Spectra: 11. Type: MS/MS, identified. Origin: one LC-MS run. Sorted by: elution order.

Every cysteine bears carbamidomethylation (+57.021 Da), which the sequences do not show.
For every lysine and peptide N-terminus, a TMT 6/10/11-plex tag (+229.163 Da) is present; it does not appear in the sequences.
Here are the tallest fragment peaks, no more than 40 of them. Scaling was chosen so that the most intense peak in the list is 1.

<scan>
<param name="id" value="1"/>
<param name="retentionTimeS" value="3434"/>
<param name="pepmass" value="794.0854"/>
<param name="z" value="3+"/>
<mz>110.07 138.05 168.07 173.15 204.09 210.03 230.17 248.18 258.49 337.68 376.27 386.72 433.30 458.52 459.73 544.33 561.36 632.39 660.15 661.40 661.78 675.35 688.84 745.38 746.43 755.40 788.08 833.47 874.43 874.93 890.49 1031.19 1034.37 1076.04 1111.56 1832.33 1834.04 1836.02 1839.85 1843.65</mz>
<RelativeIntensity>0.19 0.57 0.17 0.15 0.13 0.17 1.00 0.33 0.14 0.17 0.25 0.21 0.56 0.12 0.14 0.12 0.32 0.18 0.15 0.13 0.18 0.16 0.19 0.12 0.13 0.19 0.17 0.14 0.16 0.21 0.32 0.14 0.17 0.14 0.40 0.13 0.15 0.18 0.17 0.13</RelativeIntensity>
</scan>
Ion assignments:
m/z 230.17: whole tag
m/z 376.27: y1
m/z 386.72: b6++
m/z 433.30: y2
m/z 544.33: y3-NH3
m/z 561.36: y3
m/z 632.39: y4
m/z 688.84: b12++
m/z 745.38: b13++
m/z 746.43: y5
m/z 755.40: b6-NH3
m/z 788.08: p-NH3+++
m/z 833.47: y6
m/z 874.43: b16++
m/z 874.93: b16++ isotope
m/z 890.49: y7
Shortlist:
* GGQSGRPSMTSTIGSNAQGK at M+1 (strong)
Chemical formula: C91[13C]8H169N29[15N]2O34S
Calculated mass: 2378.2378 Da
Protein match: Coiled-coil domain-containing protein 9B (Ccdc9b, A3KGF9)
Residues: 324-343
Taxon: Mus musculus
Measured neutral mass: 2379.234 Da (M+1 peak)

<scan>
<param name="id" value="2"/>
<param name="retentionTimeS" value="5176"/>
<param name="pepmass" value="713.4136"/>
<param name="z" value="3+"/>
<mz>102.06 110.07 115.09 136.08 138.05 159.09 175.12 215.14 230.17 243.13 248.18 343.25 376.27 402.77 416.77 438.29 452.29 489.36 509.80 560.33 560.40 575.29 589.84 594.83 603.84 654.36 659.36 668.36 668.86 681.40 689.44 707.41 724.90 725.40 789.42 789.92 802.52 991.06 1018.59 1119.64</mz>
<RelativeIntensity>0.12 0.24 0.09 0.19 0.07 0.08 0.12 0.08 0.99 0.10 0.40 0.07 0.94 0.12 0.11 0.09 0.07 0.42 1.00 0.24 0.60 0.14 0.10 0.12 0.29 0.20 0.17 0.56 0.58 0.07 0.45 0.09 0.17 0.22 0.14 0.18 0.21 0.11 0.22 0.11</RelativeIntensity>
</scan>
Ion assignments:
m/z 102.06: imm. E
m/z 215.14: int(EL-CO)
m/z 230.17: whole tag
m/z 243.13: int(EL)
m/z 376.27: y1
m/z 416.77: b4++
m/z 452.29: b5++
m/z 489.36: y2
m/z 509.80: b6++
m/z 560.33: b7++
m/z 560.40: y3
m/z 594.83: b8-H2O++
m/z 603.84: b8++
m/z 659.36: b9-H2O++
m/z 668.36: b9++
m/z 668.86: b9++ isotope
m/z 689.44: y4
m/z 724.90: b10++
m/z 725.40: b10++ isotope
m/z 789.42: b11++
m/z 789.92: b11++ isotope
m/z 802.52: y5
m/z 1018.59: b6
m/z 1119.64: b7
Shortlist:
* KGSTADTSELEALK at M+1 (very strong)
Chemical formula: C84[13C]12H164N19[15N]3O31
Calculated mass: 2136.2246 Da
Protein match: Isoform 5 of Formin-1 (Fmn1, Q05860-5)
Residues: 414-427
Taxon: Mus musculus
Measured neutral mass: 2137.219 Da (M+1 peak)

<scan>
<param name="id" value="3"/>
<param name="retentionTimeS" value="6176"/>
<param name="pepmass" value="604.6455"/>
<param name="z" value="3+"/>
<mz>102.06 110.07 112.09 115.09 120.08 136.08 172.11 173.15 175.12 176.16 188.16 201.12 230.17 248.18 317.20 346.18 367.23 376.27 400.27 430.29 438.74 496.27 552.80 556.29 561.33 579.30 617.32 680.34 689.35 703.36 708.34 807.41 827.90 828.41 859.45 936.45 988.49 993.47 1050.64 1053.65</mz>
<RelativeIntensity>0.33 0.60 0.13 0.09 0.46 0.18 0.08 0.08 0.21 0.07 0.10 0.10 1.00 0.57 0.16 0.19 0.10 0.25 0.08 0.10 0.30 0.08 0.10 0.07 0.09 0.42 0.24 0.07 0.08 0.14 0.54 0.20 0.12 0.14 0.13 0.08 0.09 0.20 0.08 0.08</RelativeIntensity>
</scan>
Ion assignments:
m/z 102.06: imm. E
m/z 112.09: imm. R-NH3
m/z 120.08: imm. F
m/z 175.12: y1
m/z 230.17: whole tag
m/z 317.20: b1
m/z 346.18: y4
m/z 438.74: y9++
m/z 552.80: y11++
m/z 556.29: y6-NH3
m/z 579.30: b3
m/z 617.32: y12++
m/z 680.34: a4
m/z 703.36: y7-NH3
m/z 708.34: b4
m/z 807.41: b5
m/z 859.45: y9-NH3
m/z 936.45: b6
m/z 988.49: y10-NH3
m/z 993.47: b7
Shortlist:
* SFDEVEGVFGR[Methyl]GGGR (strong)
Chemical formula: C76[13C]4H123N22[15N]O25
Calculated mass: 1810.9165 Da
Mass error: -1.0 ppm
Protein match: GRB10-interacting GYF protein 2 (Gigyf2, Q6Y7W8)
Residues: 140-154
Taxon: Mus musculus
Measured neutral mass: 1810.915 Da

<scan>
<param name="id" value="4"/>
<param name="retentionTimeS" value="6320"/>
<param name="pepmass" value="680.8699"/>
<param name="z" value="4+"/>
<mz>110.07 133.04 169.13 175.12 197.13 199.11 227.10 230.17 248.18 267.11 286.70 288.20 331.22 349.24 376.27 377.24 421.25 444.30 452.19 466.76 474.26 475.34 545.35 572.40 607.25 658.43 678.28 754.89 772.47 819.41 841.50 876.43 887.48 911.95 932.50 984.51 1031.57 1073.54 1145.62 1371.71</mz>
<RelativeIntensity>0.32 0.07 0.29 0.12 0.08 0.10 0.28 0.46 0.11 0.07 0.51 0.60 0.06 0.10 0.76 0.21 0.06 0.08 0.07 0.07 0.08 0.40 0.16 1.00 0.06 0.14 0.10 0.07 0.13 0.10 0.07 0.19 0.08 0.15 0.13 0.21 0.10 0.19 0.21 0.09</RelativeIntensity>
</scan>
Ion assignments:
m/z 110.07: imm. H
m/z 133.04: imm. C(cam)
m/z 169.13: int(VP-CO)
m/z 197.13: int(VP)
m/z 199.11: int(PE-CO)
m/z 227.10: int(PE)
m/z 230.17: whole tag
m/z 267.11: int(EH)
m/z 286.70: y3++
m/z 331.22: b1
m/z 376.27: y1
m/z 444.30: b2
m/z 452.19: int(HENA)
m/z 475.34: y2
m/z 545.35: b3
m/z 572.40: y3
m/z 607.25: int(PEHEN)
m/z 658.43: b4
m/z 678.28: int(PEHENA)
m/z 754.89: b11++
m/z 772.47: b5
m/z 819.41: b12++
m/z 876.43: b13++
m/z 911.95: b14++
m/z 932.50: b6
m/z 1031.57: b7
m/z 1145.62: b8
m/z 1371.71: b10
Shortlist:
* TLTLNCVNPEHENAPEVPVK at M+1 (very strong)
Chemical formula: C113[13C]8H197N29[15N]2O37S
Calculated mass: 2718.4416 Da
Protein match: Plexin-A1 (Plxna1, P70206)
Residues: 1500-1519
Taxon: Mus musculus
Measured neutral mass: 2719.450 Da (M+1 peak)

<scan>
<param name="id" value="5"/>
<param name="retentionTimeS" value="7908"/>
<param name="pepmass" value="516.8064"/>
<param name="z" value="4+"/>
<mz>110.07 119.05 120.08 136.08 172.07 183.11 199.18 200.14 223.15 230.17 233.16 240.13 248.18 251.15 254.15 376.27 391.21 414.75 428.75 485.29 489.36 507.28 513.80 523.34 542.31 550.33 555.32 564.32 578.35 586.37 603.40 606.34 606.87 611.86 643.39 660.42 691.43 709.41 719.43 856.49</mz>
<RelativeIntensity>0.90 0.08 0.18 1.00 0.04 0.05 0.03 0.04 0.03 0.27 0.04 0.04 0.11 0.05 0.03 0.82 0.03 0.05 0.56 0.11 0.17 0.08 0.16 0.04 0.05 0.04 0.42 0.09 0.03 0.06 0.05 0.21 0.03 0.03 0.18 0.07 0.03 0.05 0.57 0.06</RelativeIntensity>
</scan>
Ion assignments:
m/z 110.07: imm. H
m/z 136.08: imm. Y
m/z 172.07: int(GN)
m/z 223.15: int(LH-CO)
m/z 230.17: whole tag
m/z 251.15: int(LH)
m/z 376.27: y1
m/z 428.75: b6++
m/z 485.29: b7++
m/z 489.36: y2
m/z 507.28: b3
m/z 513.80: b8++
m/z 555.32: b9-H2O++
m/z 564.32: b9++
m/z 578.35: a4
m/z 586.37: y3-NH3
m/z 603.40: y3
m/z 606.34: b4
m/z 611.86: b10-H2O++
m/z 643.39: y4-NH3
m/z 660.42: y4
m/z 691.43: a5
m/z 719.43: b5
m/z 856.49: b6
Shortlist:
* GGYVLHIGTIYGNLK at M+1 (very strong)
Chemical formula: C91[13C]8H157N21[15N]2O24
Calculated mass: 2062.1981 Da
Protein match: Alanine--tRNA ligase, cytoplasmic (Aars1, Q8BGQ7)
Residues: 570-584
Taxon: Mus musculus
Measured neutral mass: 2063.196 Da (M+1 peak)

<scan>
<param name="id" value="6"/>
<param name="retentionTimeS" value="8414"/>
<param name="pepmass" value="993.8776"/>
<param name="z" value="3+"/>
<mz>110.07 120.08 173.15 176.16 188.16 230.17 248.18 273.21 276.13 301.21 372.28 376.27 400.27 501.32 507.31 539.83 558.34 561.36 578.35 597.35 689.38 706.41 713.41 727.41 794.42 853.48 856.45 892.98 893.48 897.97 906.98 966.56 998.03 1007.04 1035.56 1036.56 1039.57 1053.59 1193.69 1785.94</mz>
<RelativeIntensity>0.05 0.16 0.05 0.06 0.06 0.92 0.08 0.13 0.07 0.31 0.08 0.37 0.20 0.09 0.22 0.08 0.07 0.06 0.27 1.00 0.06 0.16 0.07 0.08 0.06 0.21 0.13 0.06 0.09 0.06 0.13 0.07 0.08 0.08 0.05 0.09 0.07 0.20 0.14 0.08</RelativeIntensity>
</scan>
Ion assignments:
m/z 120.08: imm. F
m/z 230.17: whole tag
m/z 273.21: a1
m/z 276.13: int(FQ)
m/z 301.21: b1
m/z 372.28: a2
m/z 376.27: y1
m/z 400.27: b2
m/z 501.32: b3
m/z 507.31: y2
m/z 539.83: b6++
m/z 558.34: b4
m/z 578.35: y3
m/z 597.35: b7++
m/z 689.38: y4-NH3
m/z 706.41: y4
m/z 727.41: b9++
m/z 853.48: y5
m/z 856.45: b12++
m/z 893.48: y20+++
m/z 897.97: b13-H2O++
m/z 906.98: b13++
m/z 966.56: y6
m/z 998.03: b15-H2O++
m/z 1007.04: b15++
m/z 1036.56: y7-NH3
m/z 1053.59: y7
m/z 1193.69: b7
m/z 1785.94: y14
Shortlist:
* AVTGYKDPYSGNTISLFQAMK at M+1 (very strong)
Chemical formula: C127[13C]12H219N28[15N]3O38S
Calculated mass: 2977.6192 Da
Protein match: Plectin (Plec, Q9QXS1)
Residues: 3576-3596
Taxon: Mus musculus
Measured neutral mass: 2978.611 Da (M+1 peak)

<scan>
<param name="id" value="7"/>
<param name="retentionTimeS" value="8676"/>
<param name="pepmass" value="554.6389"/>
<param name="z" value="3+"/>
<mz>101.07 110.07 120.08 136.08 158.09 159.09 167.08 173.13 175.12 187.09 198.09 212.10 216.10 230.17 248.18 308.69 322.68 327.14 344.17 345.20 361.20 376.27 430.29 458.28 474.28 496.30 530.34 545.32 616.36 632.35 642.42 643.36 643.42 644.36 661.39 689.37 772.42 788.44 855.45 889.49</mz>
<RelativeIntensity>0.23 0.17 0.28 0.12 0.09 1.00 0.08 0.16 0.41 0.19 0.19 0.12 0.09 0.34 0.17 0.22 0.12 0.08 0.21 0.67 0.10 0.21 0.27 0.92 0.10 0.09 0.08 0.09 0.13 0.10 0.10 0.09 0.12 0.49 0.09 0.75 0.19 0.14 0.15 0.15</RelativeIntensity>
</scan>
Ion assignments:
m/z 101.07: imm. Q
m/z 158.09: y1-NH3
m/z 159.09: imm. W
m/z 175.12: y1
m/z 198.09: int(GSA-H2O)
m/z 216.10: int(GSA)
m/z 230.17: whole tag
m/z 344.17: y2-NH3
m/z 345.20: b1
m/z 361.20: y2
m/z 430.29: a2
m/z 458.28: b2
m/z 474.28: y3
m/z 545.32: y4
m/z 616.36: a3
m/z 632.35: y5
m/z 644.36: b3
m/z 689.37: y6
m/z 772.42: b4
m/z 788.44: y7
m/z 855.45: b5-H2O
m/z 889.49: y8
Shortlist:
* DIWQTVGSALWR at M+1 (very strong)
Chemical formula: C74[13C]4H118N19[15N]O20
Calculated mass: 1659.8936 Da
Protein match: MKIAA0225 protein (Nup205, Q6ZQG1)
Residues: 78-89
Taxon: Mus musculus
Measured neutral mass: 1660.895 Da (M+1 peak)

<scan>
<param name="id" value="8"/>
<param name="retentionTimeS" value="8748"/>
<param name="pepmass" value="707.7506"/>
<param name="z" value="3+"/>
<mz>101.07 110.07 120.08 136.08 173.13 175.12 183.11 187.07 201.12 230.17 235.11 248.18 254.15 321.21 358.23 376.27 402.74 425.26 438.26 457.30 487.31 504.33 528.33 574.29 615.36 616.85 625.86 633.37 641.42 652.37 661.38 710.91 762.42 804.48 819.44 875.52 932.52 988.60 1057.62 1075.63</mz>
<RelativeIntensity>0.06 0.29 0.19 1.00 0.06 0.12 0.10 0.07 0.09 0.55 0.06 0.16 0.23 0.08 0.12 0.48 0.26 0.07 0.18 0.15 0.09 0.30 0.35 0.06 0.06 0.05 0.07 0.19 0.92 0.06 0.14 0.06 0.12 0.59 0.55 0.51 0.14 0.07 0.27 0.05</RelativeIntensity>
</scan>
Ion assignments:
m/z 101.07: imm. Q
m/z 136.08: imm. Y
m/z 173.13: int(LS-CO)
m/z 183.11: int(LS-H2O)
m/z 187.07: int(GE)
m/z 201.12: int(LS)
m/z 230.17: whole tag
m/z 235.11: int(YA)
m/z 358.23: b1
m/z 376.27: y1
m/z 457.30: b2
m/z 487.31: y2-NH3
m/z 504.33: y2
m/z 528.33: b3
m/z 615.36: y3-H2O
m/z 633.37: y3
m/z 641.42: b4
m/z 762.42: y4
m/z 804.48: b5
m/z 819.44: y5
m/z 875.52: b6
m/z 932.52: y6
m/z 988.60: b7
m/z 1057.62: b8-H2O
m/z 1075.63: b8
Shortlist:
* QVALYALSLLGEEQK at M+1 (very strong)
Chemical formula: C91[13C]8H164N20[15N]2O28
Calculated mass: 2119.2295 Da
Protein match: Protein mono-ADP-ribosyltransferase PARP4 (Parp4, E9PYK3)
Residues: 890-904
Taxon: Mus musculus
Measured neutral mass: 2120.230 Da (M+1 peak)

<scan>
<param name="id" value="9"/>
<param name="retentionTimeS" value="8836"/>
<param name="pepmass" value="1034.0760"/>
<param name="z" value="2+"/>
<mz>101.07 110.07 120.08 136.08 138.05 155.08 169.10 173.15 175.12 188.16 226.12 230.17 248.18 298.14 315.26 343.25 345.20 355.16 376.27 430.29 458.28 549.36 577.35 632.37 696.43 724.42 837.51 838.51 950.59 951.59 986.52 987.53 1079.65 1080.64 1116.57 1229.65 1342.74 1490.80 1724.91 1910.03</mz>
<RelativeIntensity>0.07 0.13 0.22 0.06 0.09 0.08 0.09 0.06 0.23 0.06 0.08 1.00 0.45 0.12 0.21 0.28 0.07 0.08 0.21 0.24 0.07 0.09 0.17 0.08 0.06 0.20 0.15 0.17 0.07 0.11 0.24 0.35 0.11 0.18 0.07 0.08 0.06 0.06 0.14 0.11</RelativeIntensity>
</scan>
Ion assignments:
m/z 120.08: imm. F
m/z 175.12: y1
m/z 226.12: int(PGA)
m/z 230.17: whole tag
m/z 315.26: a1
m/z 343.25: b1
m/z 355.16: int(EPGA)
m/z 430.29: b2
m/z 549.36: a3
m/z 577.35: b3
m/z 632.37: y6
m/z 696.43: a4
m/z 724.42: b4
m/z 837.51: b5
m/z 838.51: b5 isotope
m/z 950.59: b6
m/z 951.59: b6 isotope
m/z 986.52: y10
m/z 987.53: y10 isotope
Shortlist:
* LSFFLLEPGAETGLVSR at M+2 (very strong)
Chemical formula: C93[13C]4H154N21[15N]O27
Calculated mass: 2064.1458 Da
Protein match: Protocadherin gamma-C3 (Pcdhgc3, Q91XX1)
Residues: 492-508
Taxon: Mus musculus
Measured neutral mass: 2066.137 Da (M+2 peak)

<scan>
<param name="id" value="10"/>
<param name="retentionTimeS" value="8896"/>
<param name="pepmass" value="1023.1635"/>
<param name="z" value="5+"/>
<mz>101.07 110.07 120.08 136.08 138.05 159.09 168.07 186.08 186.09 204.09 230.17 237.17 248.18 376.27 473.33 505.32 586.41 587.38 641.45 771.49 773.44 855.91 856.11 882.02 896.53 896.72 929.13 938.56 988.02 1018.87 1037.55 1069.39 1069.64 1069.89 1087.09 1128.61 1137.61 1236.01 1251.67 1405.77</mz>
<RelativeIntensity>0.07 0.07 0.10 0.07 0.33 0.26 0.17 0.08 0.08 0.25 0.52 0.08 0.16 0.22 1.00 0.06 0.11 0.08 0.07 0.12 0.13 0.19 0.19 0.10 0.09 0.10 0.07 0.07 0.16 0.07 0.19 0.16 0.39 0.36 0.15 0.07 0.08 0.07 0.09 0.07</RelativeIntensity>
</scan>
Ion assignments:
m/z 101.07: imm. Q
m/z 136.08: imm. Y
m/z 159.09: imm. W
m/z 186.09: int(QG)
m/z 230.17: whole tag
m/z 237.17: y2++
m/z 376.27: y1
m/z 473.33: y2
m/z 586.41: y3
m/z 587.38: b3
m/z 641.45: int(GLLK)
m/z 771.49: y5
m/z 773.44: b5
m/z 882.02: y11++
m/z 938.56: y12++
m/z 988.02: b13++
m/z 1037.55: b14++
m/z 1087.09: b15++
m/z 1128.61: b16-H2O++
m/z 1137.61: b16++
m/z 1251.67: b18++
m/z 1405.77: y10
Shortlist:
* MLLADQGQSWKEEVVTIDTWM[Oxidation]QGLLKPTCLYGQLPK at M+2 (strong)
Chemical formula: C220[13C]16H378N50[15N]4O64S3
Calculated mass: 5108.7564 Da
Measured neutral mass: 5110.781 Da (M+2 peak)

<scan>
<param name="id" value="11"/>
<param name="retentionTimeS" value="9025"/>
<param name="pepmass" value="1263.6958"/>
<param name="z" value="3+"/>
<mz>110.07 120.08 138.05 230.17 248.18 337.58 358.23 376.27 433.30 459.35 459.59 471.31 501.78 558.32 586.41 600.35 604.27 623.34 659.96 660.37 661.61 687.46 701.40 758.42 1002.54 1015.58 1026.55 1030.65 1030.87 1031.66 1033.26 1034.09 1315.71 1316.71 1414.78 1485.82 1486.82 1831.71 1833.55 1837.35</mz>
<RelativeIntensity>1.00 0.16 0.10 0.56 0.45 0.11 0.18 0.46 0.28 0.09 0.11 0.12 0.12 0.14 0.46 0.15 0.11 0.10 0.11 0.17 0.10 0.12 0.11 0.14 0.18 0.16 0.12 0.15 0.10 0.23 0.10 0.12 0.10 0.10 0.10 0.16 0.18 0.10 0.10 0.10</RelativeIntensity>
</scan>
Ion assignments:
m/z 110.07: imm. H
m/z 120.08: imm. F
m/z 230.17: whole tag
m/z 358.23: b1
m/z 376.27: y1
m/z 471.31: b2
m/z 586.41: y3
m/z 600.35: b3
m/z 604.27: int(PPFFD)
m/z 687.46: y4
m/z 701.40: b4
m/z 758.42: b5
m/z 1002.54: b7
m/z 1030.65: y7
m/z 1031.66: y7 isotope
m/z 1315.71: b10
m/z 1316.71: b10 isotope
m/z 1414.78: b11
m/z 1485.82: b12
m/z 1486.82: b12 isotope
Shortlist:
* QIETGPFLEAVAHLPPFFDCLGSPVFTPIK at M+3 (strong)
Chemical formula: C174[13C]8H275N37[15N]2O46S
Calculated mass: 3785.0308 Da
Protein match: Glycolipid transfer protein (Gltp, Q9JL62)
Residues: 17-46
Taxon: Mus musculus
Measured neutral mass: 3788.066 Da (M+3 peak)

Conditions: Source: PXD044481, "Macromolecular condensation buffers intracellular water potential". The sample material stems from Mus musculus. Sample conditions: material: primary lung fibroblasts; tmt channels: control, hypoosmotic, hyperosmotic, low temperature, high temperature (duplicates) mixed in one run. The digestion used trypsin. Fragmentation: HCD; instrument: Q Exactive.